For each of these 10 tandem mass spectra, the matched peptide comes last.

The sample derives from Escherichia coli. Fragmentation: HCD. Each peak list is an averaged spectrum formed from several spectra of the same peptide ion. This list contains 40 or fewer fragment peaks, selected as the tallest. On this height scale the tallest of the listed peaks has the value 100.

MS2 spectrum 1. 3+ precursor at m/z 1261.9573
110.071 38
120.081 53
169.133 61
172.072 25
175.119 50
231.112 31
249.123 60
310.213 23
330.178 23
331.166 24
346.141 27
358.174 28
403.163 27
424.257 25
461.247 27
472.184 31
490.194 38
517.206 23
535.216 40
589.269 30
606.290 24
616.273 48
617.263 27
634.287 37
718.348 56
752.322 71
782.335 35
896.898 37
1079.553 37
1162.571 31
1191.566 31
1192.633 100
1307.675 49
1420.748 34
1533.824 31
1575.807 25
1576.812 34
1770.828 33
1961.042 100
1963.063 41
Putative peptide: EFSGNVPVLNAGDGSNQHPTQTLLDLFTIQETQGR, probability 0.90
Chemical formula: C163H255N47O57; Share of listed intensity explained: 66%; Bonds covered: 11 of 34; Protein's organism: Escherichia coli; Order not shown by the fragments: E1-N5, P7-H18, P19-T22, F27-I29, Q30-E31, T32-G34
What each peak is:
ion	m/z
Imm-H	110.071
Imm-F	120.081
internal-GN	172.072
y1	175.119
a2	249.123
internal-PVL	310.213
internal-TQT	331.166
b3-H2O	346.141
internal-SGNV	358.174
b4-H2O	403.163
internal-PVLN	424.257
y4	461.247
b5-H2O	517.206
b5	535.216
a6	606.290
b6-H2O	616.273
b6-NH3	617.263
b6	634.287
y6	718.348
y9	1079.553
y10	1192.633
y11	1307.675
y12	1420.748
y13	1533.824
y29^2	1575.807
y17	1961.042

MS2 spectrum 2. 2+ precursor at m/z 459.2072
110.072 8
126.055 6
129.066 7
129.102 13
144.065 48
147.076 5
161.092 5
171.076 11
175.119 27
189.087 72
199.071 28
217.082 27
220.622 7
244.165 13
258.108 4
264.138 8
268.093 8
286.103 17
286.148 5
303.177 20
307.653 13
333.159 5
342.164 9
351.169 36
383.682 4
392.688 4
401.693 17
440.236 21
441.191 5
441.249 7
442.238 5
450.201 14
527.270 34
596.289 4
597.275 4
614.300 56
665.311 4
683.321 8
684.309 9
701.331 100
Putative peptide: DTSSSHQR, probability 0.99
Chemical formula: C34H56N14O16; Share of listed intensity explained: 78%; Bonds covered: 7 of 7; Protein's organism: Escherichia coli; Order not shown by the fragments: none
What each peak is:
ion	m/z
Imm-H	110.072
y1	175.119
a2	189.087
b2-H2O	199.071
b2	217.082
y4^2	264.138
b3-H2O	286.103
y2-NH3	286.148
y2	303.177
y5^2	307.653
y6-H2O^2	342.164
y6^2	351.169
y7-H2O^2	392.688
y7^2	401.693
y3	440.236
p-H2O^2	450.201
y4	527.270
y5-H2O	596.289
y5-NH3	597.275
y5	614.300
y6-H2O	683.321
y6-NH3	684.309
y6	701.331

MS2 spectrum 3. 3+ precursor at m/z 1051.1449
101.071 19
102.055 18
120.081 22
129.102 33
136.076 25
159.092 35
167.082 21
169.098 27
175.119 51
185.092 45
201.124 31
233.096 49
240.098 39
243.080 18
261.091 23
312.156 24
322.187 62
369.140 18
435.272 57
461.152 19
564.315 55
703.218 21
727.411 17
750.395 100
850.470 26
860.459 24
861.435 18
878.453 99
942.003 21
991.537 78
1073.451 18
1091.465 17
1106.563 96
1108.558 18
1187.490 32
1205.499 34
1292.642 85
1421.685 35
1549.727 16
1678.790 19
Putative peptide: EMSDEELKEN(+0.98)PAVEQEWDIQWEIFR, probability 0.98
Chemical formula: C139H203N33O49S; Share of listed intensity explained: 70%; Bonds covered: 13 of 24; Protein's organism: Escherichia coli; Order not shown by the fragments: E1-M2, S3-E9, N10-V13, E14-Q15
What each peak is:
ion	m/z
Imm-Q	101.071
a1	102.055
Imm-F	120.081
Imm-W	159.092
internal-PA	169.098
y1	175.119
a2	233.096
b2-H2O	243.080
b2	261.091
y2	322.187
y3	435.272
internal-SDEE	461.152
y4	564.315
b6-H2O	703.218
y5	750.395
y6	878.453
y7	991.537
b9-H2O	1073.451
b9	1091.465
y8	1106.563
y9	1292.642
y10	1421.685
y12	1678.790

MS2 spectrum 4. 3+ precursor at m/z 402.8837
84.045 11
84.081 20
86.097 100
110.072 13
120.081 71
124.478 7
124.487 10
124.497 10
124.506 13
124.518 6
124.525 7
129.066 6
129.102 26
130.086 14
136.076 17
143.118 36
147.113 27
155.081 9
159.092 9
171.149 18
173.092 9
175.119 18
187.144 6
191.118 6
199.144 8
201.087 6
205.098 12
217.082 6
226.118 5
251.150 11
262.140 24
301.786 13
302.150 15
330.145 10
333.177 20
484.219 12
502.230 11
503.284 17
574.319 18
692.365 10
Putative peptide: EAFATIAVAADK, probability 0.99
Chemical formula: C54H87N13O18; Share of listed intensity explained: 58%; Bonds covered: 6 of 11; Protein's organism: Escherichia coli; Order not shown by the fragments: E1-A2, F3-I6, V8-A9
What each peak is:
ion	m/z
Imm-E-H2O	84.045
Imm-K-NH3	84.081
Imm-L/I	86.097
Imm-F	120.081
y1-H2O	129.102
y1-NH3	130.086
y1	147.113
a2	173.092
b2	201.087
y2	262.140
b3-H2O	330.145
y3	333.177
b5-H2O	502.230
y5	503.284
y6	574.319

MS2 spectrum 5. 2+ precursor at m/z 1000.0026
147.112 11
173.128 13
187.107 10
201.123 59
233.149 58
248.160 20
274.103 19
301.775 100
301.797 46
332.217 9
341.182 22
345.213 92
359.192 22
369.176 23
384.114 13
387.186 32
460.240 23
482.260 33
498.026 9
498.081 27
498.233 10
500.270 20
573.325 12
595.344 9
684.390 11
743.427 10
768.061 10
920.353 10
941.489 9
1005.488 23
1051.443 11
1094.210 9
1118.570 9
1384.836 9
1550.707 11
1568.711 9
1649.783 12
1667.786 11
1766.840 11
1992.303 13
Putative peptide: ESGLILAGTHGDENSSVVTL, probability 0.90
Chemical formula: C84H139N23O33; Share of listed intensity explained: 33%; Bonds covered: 7 of 19; Protein's organism: Escherichia coli; Order not shown by the fragments: E1-G3, L6-A7, G8-S16, T19-L20
What each peak is:
ion	m/z
y2	233.149
b3	274.103
y3	332.217
a4	359.192
b4-H2O	369.176
b4	387.186
b5-H2O	482.260
b5	500.270
b6-H2O	595.344
b7	684.390
b16-H2O	1550.707
b16	1568.711
b17-H2O	1649.783
b17	1667.786
b18	1766.840

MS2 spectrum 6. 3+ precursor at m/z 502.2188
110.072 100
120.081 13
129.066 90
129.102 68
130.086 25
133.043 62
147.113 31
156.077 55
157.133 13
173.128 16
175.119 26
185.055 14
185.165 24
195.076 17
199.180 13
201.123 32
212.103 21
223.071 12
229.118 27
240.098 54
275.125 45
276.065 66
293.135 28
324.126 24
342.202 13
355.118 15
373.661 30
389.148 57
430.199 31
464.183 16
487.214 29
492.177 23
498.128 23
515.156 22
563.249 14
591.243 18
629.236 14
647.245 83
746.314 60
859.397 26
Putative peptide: EQC(+57.02)DLLVC(+57.02)GHHH, probability 0.99
Chemical formula: C61H93N21O20S2; Share of listed intensity explained: 63%; Bonds covered: 6 of 11; Protein's organism: Escherichia coli; Order not shown by the fragments: E1-L5, G9-H10
What each peak is:
ion	m/z
Imm-H	110.072
Imm-C(cam)	133.043
y1	156.077
internal-DL-CO	201.123
internal-DL	229.118
b2-H2O	240.098
y2-H2O	275.125
internal-C(+57.02)D	276.065
y2	293.135
y5^2	324.126
internal-DLL	342.202
internal-C(+57.02)GH	355.118
y6^2	373.661
internal-C(+57.02)DL	389.148
y4	487.214
internal-C(+57.02)GHH	492.177
b4-H2O	515.156
y5	647.245
y6	746.314
y7	859.397

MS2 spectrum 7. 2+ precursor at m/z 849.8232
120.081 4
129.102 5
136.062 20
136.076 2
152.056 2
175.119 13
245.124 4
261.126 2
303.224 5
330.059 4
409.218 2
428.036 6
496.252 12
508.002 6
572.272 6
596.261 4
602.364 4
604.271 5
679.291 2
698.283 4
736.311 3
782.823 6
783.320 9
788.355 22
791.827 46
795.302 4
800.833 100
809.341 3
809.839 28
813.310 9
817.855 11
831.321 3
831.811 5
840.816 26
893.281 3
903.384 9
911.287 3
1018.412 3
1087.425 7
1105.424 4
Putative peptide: ENNRS(+79.97)DDYESFSR, probability 0.99
Chemical formula: C65H96N21O31P; Share of listed intensity explained: 56%; Bonds covered: 6 of 12; Protein's organism: Escherichia coli; Order not shown by the fragments: E1-S5, Y8-E9, F11-S12
What each peak is:
ion	m/z
Imm-F	120.081
Imm-Y	136.076
y1	175.119
y2-NH3	245.124
y3	409.218
y4	496.252
y11-H3PO4^2	679.291
b6-H3PO4	698.283
y12-H3PO4^2	736.311
y6	788.355
p-H3PO4^2	800.833
b7-H3PO4	813.310
p-H2O^2	840.816
b7-H2O	893.281
y7	903.384
b7	911.287
y8	1018.412
y9-H3PO4	1087.425
b9-H3PO4	1105.424

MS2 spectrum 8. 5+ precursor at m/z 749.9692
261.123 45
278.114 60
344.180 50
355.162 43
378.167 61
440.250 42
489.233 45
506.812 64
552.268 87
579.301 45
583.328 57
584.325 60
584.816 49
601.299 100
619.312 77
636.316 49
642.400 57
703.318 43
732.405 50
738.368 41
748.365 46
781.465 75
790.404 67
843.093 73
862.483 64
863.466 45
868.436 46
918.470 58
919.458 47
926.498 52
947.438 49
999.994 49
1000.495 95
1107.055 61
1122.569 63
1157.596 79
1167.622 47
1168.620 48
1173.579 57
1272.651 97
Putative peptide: DLYNLLEQTEGTGVN(+0.98)VYTHGEMLPAHGYPELRK, probability 0.90
Chemical formula: C166H253N43O54S; Share of listed intensity explained: 43%; Bonds covered: 10 of 32; Protein's organism: Escherichia coli; Order not shown by the fragments: D1-L5, E7-E10, G11-T12, G13-V14, N15-V16, T18-L23, P24-H26, G27-Y28, P29-K33
What each peak is:
ion	m/z
internal-N(+0.98)VY	378.167
y10^2	584.325
b5-H2O	601.299
b5	619.312
y5	642.400
b6	732.405
y19^3	738.368
y21^3	790.404
y23^3	843.093
y7	862.483
y16^2	918.470
y17^2	999.994
y17^2 13C	1000.495
y19^2	1107.055
y10	1167.622
y10 13C	1168.620

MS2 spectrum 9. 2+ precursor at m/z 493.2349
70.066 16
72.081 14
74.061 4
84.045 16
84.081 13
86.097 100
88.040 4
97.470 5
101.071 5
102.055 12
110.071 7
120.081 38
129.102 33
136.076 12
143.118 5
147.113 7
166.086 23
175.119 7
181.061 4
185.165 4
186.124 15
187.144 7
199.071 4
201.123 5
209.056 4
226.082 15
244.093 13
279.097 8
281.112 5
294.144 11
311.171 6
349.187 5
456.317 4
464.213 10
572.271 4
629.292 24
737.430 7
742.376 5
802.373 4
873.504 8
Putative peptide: ENIGKYDF, probability 0.99
Chemical formula: C45H64N10O15; Share of listed intensity explained: 66%; Bonds covered: 5 of 7; Protein's organism: Escherichia coli; Order not shown by the fragments: E1-N2, K5-Y6
What each peak is:
ion	m/z
Imm-E-H2O	84.045
Imm-K-NH3	84.081
Imm-L/I	86.097
Imm-D	88.040
a1	102.055
Imm-F	120.081
Imm-Y	136.076
y1	166.086
internal-GK	186.124
b2-H2O	226.082
b2	244.093
internal-YD	279.097
y2	281.112
internal-GKY	349.187
internal-GKYD	464.213
y4	572.271
y5	629.292
y6	742.376
b7-H2O	802.373

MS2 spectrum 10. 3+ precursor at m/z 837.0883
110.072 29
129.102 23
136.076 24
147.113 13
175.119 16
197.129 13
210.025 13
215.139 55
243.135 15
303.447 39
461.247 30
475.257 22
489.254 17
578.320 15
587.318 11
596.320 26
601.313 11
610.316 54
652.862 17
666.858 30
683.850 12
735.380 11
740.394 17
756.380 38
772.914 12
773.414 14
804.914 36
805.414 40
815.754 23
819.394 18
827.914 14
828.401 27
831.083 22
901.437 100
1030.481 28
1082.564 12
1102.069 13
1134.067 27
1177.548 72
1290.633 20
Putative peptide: ELPTGRPAM(+15.99)LHIFEPVEDGQTR, probability 0.90
Chemical formula: C109H173N31O35S; Share of listed intensity explained: 68%; Bonds covered: 8 of 21; Order not shown by the fragments: E1-L2, P3-L10, P15-D18, G19-T21
What each peak is:
ion	m/z
Imm-H	110.072
y1	175.119
internal-PV	197.129
a2	215.139
b2	243.135
y4	461.247
b11-H2O^2	601.313
b11^2	610.316
b12^2	666.858
b13^2	740.394
y20^3	756.380
b14^2	804.914
b8-NH3	805.414
p-CH4SO^3	815.754
p-H2O^3	831.083
y8	901.437
y9	1030.481
b10	1082.564
y20-CH4SO^2	1102.069
y20^2	1134.067
y10	1177.548
y11	1290.633